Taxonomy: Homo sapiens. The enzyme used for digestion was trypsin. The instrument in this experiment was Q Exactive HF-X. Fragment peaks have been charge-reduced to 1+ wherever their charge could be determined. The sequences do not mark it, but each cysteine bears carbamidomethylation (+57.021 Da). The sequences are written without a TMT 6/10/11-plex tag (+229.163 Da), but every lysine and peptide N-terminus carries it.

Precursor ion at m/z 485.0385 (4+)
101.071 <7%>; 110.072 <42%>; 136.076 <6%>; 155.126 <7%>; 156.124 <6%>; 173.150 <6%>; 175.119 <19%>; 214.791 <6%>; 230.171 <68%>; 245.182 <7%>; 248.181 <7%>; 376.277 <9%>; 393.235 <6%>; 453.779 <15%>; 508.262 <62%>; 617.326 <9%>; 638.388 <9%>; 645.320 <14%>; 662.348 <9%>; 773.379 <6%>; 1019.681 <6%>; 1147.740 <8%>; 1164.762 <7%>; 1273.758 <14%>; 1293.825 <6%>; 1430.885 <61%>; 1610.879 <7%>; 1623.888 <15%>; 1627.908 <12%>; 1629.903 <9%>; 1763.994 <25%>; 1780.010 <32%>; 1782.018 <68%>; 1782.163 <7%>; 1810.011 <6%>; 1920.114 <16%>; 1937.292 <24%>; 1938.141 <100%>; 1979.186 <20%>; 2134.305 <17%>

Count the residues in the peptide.
The peptide is 9 residues long.

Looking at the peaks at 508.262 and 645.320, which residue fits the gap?
Spacing 137.058 -> histidine (H), residue mass 137.059.

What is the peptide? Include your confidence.
1. YDHQQFKKR (confidence 0.99)

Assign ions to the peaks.
175.119 y(1), 1164.762 y(5), 393.235 b(1), 508.262 b(2), 645.320 b(3), 773.379 b(4), 1019.681 y(4)-NH3, 1147.740 y(5)-NH3, 617.326 a(3), 101.071 imm. Q, 110.072 imm. H, 136.076 imm. Y, 230.171 cleaved tag